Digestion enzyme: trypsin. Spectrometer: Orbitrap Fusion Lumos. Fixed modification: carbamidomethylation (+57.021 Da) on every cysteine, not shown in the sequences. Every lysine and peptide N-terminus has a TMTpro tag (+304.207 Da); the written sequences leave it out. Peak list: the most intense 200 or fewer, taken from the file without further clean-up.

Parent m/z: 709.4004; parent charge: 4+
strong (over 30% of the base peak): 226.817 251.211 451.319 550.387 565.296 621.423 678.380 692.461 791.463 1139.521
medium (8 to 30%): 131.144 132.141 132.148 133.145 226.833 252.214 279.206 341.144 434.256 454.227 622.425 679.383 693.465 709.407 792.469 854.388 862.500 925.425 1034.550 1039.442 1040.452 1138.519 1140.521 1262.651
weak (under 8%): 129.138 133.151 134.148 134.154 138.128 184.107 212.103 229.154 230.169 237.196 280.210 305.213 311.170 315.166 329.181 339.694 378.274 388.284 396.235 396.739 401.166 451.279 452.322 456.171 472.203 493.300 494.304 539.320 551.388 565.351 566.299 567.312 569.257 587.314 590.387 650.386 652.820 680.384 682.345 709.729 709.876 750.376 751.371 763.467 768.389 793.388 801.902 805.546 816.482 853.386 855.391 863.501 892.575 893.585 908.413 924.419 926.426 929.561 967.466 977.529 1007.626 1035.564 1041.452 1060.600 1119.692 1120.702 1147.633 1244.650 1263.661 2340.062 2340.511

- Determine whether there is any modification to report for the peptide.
  No, none.

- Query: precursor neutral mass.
  The m/z less the proton mass (1.00728), all multiplied by 4, is 2833.572 Da.

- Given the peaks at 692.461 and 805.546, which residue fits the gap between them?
  Observed 113.085, residue mass 113.084, matched to leucine or isoleucine (L/I).

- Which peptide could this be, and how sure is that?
  EMLIADGIDPNELLNSLAAVK, 99%

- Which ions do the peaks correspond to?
  678.380 is b3 | 451.319 is y1 | 791.463 is b4 | 565.296 is b2 | 692.461 is y4 | 550.387 is y2 | 621.423 is y3 | 679.383 is b3 iso1 | 862.500 is b5 | 132.141 is tag reporter | 792.469 is b4 iso1 | 131.144 is tag reporter | 133.145 is tag reporter | 341.144 is int. PNE | 132.148 is tag reporter | 1034.550 is b7 | 434.256 is b1 | 622.425 is y3 iso1 | 454.227 is int. PNEL | 693.465 is y4 iso1 | 1262.651 is b9 | 452.322 is y1 iso1 | 129.138 is tag reporter | 650.386 is a3 | 566.299 is b2 iso1 | 805.546 is y5 | 456.171 is int. DPNE | 1263.661 is b9 iso1 | 551.388 is y2 iso1 | 863.501 is b5 iso1 | 401.166 is int. DGID | 892.575 is y6 | 133.151 is tag reporter | 567.312 is int. PNELL | 212.103 is int. PN | 134.148 is tag reporter | 680.384 is b3 iso2 | 977.529 is b6 | 315.166 is int. LNS | 763.467 is a4 | 1244.650 is b9-H2O | 1147.633 is b8 | 893.585 is y6 iso1 | 134.154 is tag reporter | 184.107 is int. PN-CO | 305.213 is whole tag

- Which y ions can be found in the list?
  y1, y2, y3, y4, y5 and y6.